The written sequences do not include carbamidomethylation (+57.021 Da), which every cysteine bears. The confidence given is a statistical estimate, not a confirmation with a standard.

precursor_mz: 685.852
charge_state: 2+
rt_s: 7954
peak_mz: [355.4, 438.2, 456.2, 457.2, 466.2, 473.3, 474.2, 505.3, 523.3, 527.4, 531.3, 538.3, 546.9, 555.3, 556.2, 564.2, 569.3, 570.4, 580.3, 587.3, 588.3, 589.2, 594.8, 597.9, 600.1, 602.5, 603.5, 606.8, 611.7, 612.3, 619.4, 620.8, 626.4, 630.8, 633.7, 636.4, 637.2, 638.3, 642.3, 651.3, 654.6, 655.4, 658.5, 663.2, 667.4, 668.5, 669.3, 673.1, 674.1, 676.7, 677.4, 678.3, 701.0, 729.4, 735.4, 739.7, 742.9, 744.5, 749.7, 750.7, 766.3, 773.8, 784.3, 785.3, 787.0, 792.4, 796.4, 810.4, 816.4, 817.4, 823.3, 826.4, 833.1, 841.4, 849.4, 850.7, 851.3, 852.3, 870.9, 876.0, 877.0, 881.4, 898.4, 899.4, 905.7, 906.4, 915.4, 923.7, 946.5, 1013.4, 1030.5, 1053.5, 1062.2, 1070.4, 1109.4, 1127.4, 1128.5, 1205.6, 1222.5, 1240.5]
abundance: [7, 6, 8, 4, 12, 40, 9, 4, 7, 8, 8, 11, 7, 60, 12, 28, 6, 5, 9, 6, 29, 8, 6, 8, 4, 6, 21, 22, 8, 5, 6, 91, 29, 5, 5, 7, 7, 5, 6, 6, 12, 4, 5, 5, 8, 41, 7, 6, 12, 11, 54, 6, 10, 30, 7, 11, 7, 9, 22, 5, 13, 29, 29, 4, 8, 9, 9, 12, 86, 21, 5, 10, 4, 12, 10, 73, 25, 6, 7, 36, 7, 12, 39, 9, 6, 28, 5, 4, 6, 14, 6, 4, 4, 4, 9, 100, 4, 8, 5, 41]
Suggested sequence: NILDVNDNPPIF (prob. 0.99)
PTMs: none
Calculated mass: 1369.6878 Da
Share of listed intensity explained: 28%
Backbone bonds with an ion: 6 of 11
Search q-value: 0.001
Protein match: Protocadherin Fat 4 (FAT4, Q6V0I7)
Neutral mass: 1369.689 Da
Assigned peaks: 473.3 -> y4 | 587.3 -> y5 | 816.4 -> y7 | 915.4 -> y8 | 1030.5 -> y9 | 456.2 -> b4 | 555.3 -> b5 | 784.3 -> b7 | 898.4 -> b8 | 1205.6 -> b11 | 569.3 -> y5-18 | 1013.4 -> y9-17 | 438.2 -> b4-18 | 538.3 -> b5-17 | 651.3 -> b6-18 | 766.3 -> b7-18 | 881.4 -> b8-17 | 527.4 -> a5 | 676.7 -> parent-18^2 | 474.2 -> y4+i | 556.2 -> b5+i | 785.3 -> b7+i | 817.4 -> y7+i | 899.4 -> b8+i

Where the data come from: The material is from Homo sapiens. Experimental condition: method: Orbitrap Fusion Lumos, chymotrypsin digest, CID. The peptides come from proteins digested with chymotrypsin. Fragmentation mode: CID. MS2 resolution: low (0.5 m/z tolerance).